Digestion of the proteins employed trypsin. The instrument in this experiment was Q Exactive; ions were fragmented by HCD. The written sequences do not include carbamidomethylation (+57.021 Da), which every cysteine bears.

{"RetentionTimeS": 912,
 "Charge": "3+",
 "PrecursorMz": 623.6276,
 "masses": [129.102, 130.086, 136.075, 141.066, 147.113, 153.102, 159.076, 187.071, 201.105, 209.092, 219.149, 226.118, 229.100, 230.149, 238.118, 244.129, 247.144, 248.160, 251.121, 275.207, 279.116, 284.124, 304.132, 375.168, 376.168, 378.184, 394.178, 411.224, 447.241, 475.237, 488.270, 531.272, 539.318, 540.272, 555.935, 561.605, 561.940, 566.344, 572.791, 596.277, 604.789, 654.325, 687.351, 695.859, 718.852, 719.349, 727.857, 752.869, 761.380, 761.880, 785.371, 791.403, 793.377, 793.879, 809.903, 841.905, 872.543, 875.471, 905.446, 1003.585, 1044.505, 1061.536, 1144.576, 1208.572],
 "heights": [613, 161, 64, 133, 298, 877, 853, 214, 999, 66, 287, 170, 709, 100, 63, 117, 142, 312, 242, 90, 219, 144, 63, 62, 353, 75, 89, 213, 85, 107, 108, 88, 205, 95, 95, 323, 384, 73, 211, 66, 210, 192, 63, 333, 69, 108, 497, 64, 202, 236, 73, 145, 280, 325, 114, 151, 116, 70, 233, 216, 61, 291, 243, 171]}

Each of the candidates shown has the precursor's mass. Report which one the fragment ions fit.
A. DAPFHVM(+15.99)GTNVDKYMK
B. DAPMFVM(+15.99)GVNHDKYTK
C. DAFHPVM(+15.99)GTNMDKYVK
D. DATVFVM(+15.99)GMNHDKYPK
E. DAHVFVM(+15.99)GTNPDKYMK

DAPMFVM(+15.99)GVNHDKYTK, labeled B. Count the b and y ions that match: 5 for A, 16 for B, 3 for C, 3 for D and 3 for E.

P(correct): 99%
Assigned peaks:
m/z 129.102: y1-H2O
m/z 130.086: y1-NH3
m/z 136.075: immonium Y
m/z 147.113: y1
m/z 159.076: a2
m/z 187.071: b2
m/z 230.149: y2-H2O
m/z 248.160: y2
m/z 284.124: b3
m/z 304.132: int VM(+15.99)G
m/z 376.168: int PMF
m/z 378.184: int MFV
m/z 394.178: int FVM(+15.99)
m/z 411.224: y3
m/z 475.237: int PMFV
m/z 531.272: y9(2+)
m/z 539.318: y4
m/z 561.605: y14(3+)
m/z 561.940: y14(3+) iso1
m/z 572.791: y10-CH4SO(2+)
m/z 596.277: y10-NH3(2+)
m/z 604.789: y10(2+)
m/z 654.325: y11(2+)
m/z 695.859: y12-CH4SO(2+)
m/z 718.852: y12-H2O(2+)
m/z 719.349: y12-NH3(2+)
m/z 727.857: y12(2+)
m/z 761.380: y13-CH4SO(2+)
m/z 761.880: y13-CH4SO(2+) iso1
m/z 791.403: y6
m/z 793.377: y13(2+)
m/z 793.879: y13(2+) iso1
m/z 809.903: y14-CH4SO(2+)
m/z 841.905: y14(2+)
m/z 905.446: y7
m/z 1044.505: y9-NH3
m/z 1061.536: y9
m/z 1144.576: y10-CH4SO
m/z 1208.572: y10